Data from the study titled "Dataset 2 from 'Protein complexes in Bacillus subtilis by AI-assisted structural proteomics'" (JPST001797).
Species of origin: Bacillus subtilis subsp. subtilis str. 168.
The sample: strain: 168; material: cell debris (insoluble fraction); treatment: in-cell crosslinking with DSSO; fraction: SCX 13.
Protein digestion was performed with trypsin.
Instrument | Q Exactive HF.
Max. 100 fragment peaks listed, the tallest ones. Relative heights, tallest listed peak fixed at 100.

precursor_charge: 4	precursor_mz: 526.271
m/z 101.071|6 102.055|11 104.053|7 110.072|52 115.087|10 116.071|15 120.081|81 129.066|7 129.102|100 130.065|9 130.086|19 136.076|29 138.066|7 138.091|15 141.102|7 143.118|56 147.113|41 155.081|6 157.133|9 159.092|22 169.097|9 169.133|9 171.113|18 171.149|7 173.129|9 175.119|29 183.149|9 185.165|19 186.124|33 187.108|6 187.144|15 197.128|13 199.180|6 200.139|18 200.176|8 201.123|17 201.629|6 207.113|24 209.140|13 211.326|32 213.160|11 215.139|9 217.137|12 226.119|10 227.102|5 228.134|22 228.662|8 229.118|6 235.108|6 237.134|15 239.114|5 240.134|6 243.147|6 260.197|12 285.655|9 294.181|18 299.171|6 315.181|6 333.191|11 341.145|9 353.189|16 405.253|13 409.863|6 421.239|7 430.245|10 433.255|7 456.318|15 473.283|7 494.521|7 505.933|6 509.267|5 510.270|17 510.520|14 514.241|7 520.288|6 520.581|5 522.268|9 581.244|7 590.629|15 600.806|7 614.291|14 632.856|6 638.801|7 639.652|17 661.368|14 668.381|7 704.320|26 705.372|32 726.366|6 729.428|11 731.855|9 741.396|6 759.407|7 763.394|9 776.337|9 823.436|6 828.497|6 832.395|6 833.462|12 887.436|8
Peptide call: GKFPM(+15.99)GM(+15.99)GGEHLVSWPVIK
Match confidence: 99%
Alternatives: -
PTMs: oxidation on M5 and oxidation on M7
Chemical formula: C96H148N24O25S2
Calculated mass: 2101.0489 Da
Protein match: Agmatinase (speB, P70999)
Residues: 102-120
Organism: Bacillus subtilis
Neutral mass: 2101.055 Da
Order taken from the database: G1-K2, G6-M7, G9-H11, S14-W15, P16-V17
Fragment assignments: 147.113 [y1+] | 260.197 [y2+] | 456.318 [y4+] | 228.662 [y4++] | 729.428 [y6+] | 828.497 [y7+] | 632.856 [y11++] | 661.368 [y12++] | 763.394 [y14++] | 509.267 [y14+++] | 590.629 [y16+++] | 639.652 [y17+++] | 186.124 [b2+] | 333.191 [b3+] | 430.245 [b4+] | 581.244 [b11++] | 129.102 [y1-H2O+] | 130.086 [y1-NH3+] | 726.366 [y13-NH3++] | 169.097 [b2-NH3+] | 315.181 [b3-H2O+] | 207.113 [b4-NH3++] | 510.270 [parent-CH4SO++++] | 102.055 [imm E] | 104.053 [imm M] | 110.072 [imm H] | 120.081 [imm F] | 159.092 [imm W] | 510.520 [parent-CH4SO++++ M+1]